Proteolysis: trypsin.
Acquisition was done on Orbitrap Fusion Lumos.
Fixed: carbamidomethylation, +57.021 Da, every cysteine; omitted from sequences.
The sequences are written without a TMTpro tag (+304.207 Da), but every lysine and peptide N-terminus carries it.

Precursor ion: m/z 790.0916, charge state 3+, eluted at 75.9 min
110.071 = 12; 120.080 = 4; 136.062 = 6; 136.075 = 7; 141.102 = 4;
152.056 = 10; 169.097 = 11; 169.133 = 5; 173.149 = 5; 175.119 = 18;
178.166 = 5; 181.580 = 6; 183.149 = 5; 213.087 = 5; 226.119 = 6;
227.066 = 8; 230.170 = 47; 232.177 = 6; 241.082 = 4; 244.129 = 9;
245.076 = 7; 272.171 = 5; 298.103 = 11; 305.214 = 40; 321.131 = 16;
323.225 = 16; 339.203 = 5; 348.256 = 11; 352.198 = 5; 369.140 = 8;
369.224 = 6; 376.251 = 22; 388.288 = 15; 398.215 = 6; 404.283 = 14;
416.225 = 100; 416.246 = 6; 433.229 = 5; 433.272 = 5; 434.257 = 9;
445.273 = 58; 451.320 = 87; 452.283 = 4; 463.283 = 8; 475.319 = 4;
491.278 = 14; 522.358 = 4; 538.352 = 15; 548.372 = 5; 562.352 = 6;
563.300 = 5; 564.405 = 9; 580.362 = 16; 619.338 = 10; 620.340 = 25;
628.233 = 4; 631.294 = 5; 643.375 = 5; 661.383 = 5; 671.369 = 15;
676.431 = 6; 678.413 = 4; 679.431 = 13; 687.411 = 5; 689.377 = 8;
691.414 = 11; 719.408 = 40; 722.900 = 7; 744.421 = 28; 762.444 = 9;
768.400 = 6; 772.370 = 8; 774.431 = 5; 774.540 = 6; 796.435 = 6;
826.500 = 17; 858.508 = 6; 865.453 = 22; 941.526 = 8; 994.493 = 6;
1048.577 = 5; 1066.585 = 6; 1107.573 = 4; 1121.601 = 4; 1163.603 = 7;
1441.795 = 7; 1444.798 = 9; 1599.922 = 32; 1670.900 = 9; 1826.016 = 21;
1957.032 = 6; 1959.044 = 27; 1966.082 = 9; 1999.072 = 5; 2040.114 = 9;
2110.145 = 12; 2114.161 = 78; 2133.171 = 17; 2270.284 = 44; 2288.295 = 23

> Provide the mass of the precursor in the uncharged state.
Result 2367.253 Da; calc: (m/z − 1.00728) × 3.

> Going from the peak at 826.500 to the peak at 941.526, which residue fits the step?
The match is aspartate (D): gap 115.026, residue mass 115.027.

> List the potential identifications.
1) AS[Phospho]PEPEKDFVEK (confident, 99%)

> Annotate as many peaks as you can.
m/z 451.320: y1
m/z 445.273: b2-H3PO4
m/z 305.214: intact tag
m/z 1599.922: y8
m/z 376.251: b1
m/z 1826.016: y10
m/z 826.500: y4
m/z 580.362: y2
m/z 671.369: b4-H3PO4
m/z 679.431: y3
m/z 348.256: a1
m/z 1444.798: b8-H3PO4
m/z 941.526: y5
m/z 722.900: b8-H3PO4^2+
m/z 796.435: b9-H3PO4^2+
m/z 562.352: y2-H2O
m/z 687.411: y6^2+
m/z 774.431: internal PEKD
m/z 678.413: y6-H2O^2+
m/z 120.080: F immonium

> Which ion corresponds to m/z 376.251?
The peak at m/z 376.251 belongs to b1, i.e. the first residue (A), charge 1+.